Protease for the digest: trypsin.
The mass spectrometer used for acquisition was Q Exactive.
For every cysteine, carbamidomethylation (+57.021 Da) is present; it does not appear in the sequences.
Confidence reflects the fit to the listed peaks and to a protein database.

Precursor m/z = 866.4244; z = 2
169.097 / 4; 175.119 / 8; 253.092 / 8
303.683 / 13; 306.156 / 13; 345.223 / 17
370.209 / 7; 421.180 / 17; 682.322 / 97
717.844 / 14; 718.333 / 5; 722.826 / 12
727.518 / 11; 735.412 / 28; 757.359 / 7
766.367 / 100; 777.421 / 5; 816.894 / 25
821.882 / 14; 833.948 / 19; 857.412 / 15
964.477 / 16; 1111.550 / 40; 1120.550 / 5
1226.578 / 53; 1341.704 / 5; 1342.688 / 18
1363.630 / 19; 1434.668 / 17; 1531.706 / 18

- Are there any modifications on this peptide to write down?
  No reportable modification.

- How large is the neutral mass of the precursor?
  Take the m/z, subtract 1.00728, multiply what remains by 2, and you get 1730.834 Da.

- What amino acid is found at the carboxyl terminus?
  Residue: arginine (R).

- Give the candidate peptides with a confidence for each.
  1. VTPAHDFNDYQVGLR, 99%

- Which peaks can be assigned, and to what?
  int PA at 169.10, y1 at 175.12, int HD at 253.09, int PAH at 306.16, y3 at 345.22, int PAHD at 421.18, y11^2 at 682.32, y12^2 at 717.84, b13^2 at 722.83, y6 at 735.41, y13-H2O^2 at 757.36, y13^2 at 766.37, y14^2 at 816.89, parent-H2O^2 at 857.41, y8 at 964.48, y9 at 1111.55, y10 at 1226.58, y11 at 1363.63, y12 at 1434.67

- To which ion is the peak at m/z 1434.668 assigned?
  The m/z 1434.668 peak is y12, meaning the last 12 residues (AHDFNDYQVGLR), charge 1+.

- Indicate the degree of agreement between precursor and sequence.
  That is an error of -2.0 ppm, since the calculated m/z is 866.4261.

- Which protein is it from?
  Valine--tRNA ligase (valS, A0AA88Z3G6, Burkholderia cepacia), residues 276 to 290; the same sequence is also encoded elsewhere (other genes: 1).